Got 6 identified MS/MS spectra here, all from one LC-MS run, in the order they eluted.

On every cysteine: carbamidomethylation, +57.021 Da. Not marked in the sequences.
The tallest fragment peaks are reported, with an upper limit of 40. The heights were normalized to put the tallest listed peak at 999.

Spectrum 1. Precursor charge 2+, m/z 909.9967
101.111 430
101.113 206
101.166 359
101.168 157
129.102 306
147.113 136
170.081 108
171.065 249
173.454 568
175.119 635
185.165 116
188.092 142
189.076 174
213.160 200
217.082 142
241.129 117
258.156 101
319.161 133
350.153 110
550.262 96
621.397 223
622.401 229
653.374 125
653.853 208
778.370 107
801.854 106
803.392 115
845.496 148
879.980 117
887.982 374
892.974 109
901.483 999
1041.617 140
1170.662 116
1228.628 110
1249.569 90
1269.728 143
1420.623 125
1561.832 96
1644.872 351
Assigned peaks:
175.119  y1
241.129  b2-NH3
258.156  b2
550.262  b4
778.370  b6
901.483  precursor-NH3^2+
1041.617  y9
1170.662  y10
1269.728  y11
1561.832  y13
1644.872  b14
Candidate: TRYEVEIANQQALKR
Certainty: 90%
Lower-ranked matches: none
Elemental formula: C78H131N25O25
Precursor neutral mass: 1817.979 Da

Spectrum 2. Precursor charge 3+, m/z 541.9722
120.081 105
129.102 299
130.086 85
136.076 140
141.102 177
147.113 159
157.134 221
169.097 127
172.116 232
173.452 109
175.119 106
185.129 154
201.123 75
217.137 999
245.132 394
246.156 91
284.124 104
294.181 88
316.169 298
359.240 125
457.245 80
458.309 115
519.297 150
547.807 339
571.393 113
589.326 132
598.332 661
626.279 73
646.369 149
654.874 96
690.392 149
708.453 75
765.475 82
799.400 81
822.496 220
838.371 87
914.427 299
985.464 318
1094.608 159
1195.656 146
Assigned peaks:
157.134  int. IA-CO
175.119  y1
185.129  int. IA
217.137  a2
245.132  b2
246.156  y2
316.169  b3
359.240  y3
458.309  y4
519.297  y11^2+
547.807  y12^2+
571.393  y5
589.326  y13-H2O^2+
598.332  y13^2+
654.874  y14^2+
690.392  y15^2+
708.453  y6
765.475  y7
822.496  y8
1094.608  y12
1195.656  y13
Candidate: MIAITGGGTGGHLVIAR
Certainty: 99%
Lower-ranked matches: none
Elemental formula: C70H122N22O20S
Precursor neutral mass: 1622.895 Da
Further peaks fit a co-eluting peptide: PADLNDYFK [z=2] - y1 147.113, b2 169.097, b3 284.124, y2 294.181, y3 457.245, b6 626.279, y6 799.400, y7 914.427, y8 985.464

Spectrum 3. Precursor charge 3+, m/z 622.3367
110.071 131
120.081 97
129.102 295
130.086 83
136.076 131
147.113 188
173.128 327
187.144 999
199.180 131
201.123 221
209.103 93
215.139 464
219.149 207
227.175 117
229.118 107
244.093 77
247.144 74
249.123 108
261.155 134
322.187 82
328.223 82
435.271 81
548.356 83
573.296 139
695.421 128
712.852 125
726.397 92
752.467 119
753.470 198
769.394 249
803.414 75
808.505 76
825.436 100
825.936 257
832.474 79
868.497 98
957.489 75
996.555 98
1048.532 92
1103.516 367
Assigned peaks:
110.071  immonium H
129.102  y1-H2O
130.086  y1-NH3
147.113  y1
187.144  a2
199.180  int. LI-CO
209.103  int. AH
215.139  b2
227.175  int. LI
261.155  y2
322.187  int. LAH
328.223  b3
435.271  int. LLAH
712.852  y13^2+
769.394  y14^2+
825.936  y15^2+
1103.516  y10
Candidate: TLILLAHPNMAESNVNK
Certainty: 90%
Lower-ranked matches: none
Elemental formula: C81H137N23O25S
Precursor neutral mass: 1863.988 Da

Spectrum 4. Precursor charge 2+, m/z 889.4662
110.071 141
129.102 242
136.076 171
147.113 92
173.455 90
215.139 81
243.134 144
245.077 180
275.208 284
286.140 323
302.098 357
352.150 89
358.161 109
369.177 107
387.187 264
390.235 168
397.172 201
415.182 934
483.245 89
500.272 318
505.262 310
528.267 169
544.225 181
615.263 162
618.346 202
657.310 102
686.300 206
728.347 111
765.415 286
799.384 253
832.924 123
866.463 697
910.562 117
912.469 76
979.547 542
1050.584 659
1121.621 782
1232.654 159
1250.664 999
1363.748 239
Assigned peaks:
129.102  y1-H2O
147.113  y1
215.139  int. IT
243.134  int. EI
245.077  int. DE
275.208  y2
286.140  b3
302.098  int. GDE
358.161  int. DEI
387.187  a4
390.235  y3
397.172  b4-H2O
415.182  b4
500.272  a5
505.262  y4
528.267  b5
618.346  y5
657.310  b6
728.347  b7
765.415  y6
799.384  b8
832.924  y15^2+
866.463  y7
912.469  b9
979.547  y8
1050.584  y9
1121.621  y10
1232.654  y11-H2O
1250.664  y11
1363.748  y12
Candidate: IGDEIEAAITFIDDKK
Certainty: 99%
Lower-ranked matches: none
Elemental formula: C79H128N18O28
Precursor neutral mass: 1776.918 Da

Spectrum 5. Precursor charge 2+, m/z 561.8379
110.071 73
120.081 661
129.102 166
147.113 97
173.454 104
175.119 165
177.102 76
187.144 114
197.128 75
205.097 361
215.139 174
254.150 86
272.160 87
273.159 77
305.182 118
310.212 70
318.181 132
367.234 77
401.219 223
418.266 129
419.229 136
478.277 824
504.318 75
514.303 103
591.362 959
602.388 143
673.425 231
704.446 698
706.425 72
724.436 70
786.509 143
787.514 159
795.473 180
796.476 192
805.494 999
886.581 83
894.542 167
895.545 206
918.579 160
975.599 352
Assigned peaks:
120.081  immonium F
175.119  y1
177.102  a2
187.144  int. LT-CO
197.128  int. LT-H2O
205.097  b2
215.139  int. LT
254.150  int. GLT-H2O
272.160  int. GLT
318.181  b3
401.219  b4-H2O
419.229  b4
478.277  y4
514.303  b5-H2O
591.362  y5
704.446  y6
805.494  y7
918.579  y8
975.599  y9
Candidate: FGLTLIGFVR
Certainty: 99%
Lower-ranked matches: none
Elemental formula: C55H87N13O12
Precursor neutral mass: 1121.661 Da
Further peaks fit a co-eluting peptide: KGPVLQTAVIAAILGTK [z=3] - y1 147.113, y3 305.182, y4 418.266, y6 602.388, y7 673.425, b7 724.436, y8 786.509, b8 795.473, b9 894.542

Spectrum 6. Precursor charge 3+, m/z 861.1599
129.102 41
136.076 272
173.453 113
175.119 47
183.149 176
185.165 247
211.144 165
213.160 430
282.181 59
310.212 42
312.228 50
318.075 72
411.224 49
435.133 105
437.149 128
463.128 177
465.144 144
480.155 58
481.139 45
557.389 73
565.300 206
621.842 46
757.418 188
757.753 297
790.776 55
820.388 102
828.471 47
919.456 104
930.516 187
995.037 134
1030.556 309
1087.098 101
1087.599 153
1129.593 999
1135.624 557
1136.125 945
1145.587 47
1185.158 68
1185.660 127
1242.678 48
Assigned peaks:
175.119  y1
185.165  a2
213.160  b2
282.181  int. PLA
310.212  int. IVP
312.228  b3
411.224  int. PLAE
557.389  y4
757.418  y20^3+
757.753  y20^3+ isotope
828.471  y14^2+
930.516  y16^2+
995.037  y17^2+
1030.556  y18^2+
1087.098  y19^2+
1087.599  y19^2+ isotope
1135.624  y20^2+
1136.125  y20^2+ isotope
1185.158  y21^2+
1185.660  y21^2+ isotope
Candidate: VIVPLAEGFEEIEALSIVDILRR
Certainty: 90%
Lower-ranked matches: none
Elemental formula: C118H197N29O35
Precursor neutral mass: 2580.458 Da

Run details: Species in the dataset: Sulfurospirillum multivorans and Sulfurospirillum cavolei NBRC 109482. The protein sample was treated with trypsin for digestion. Fragmentation by HCD; spectra measured on Orbitrap Fusion.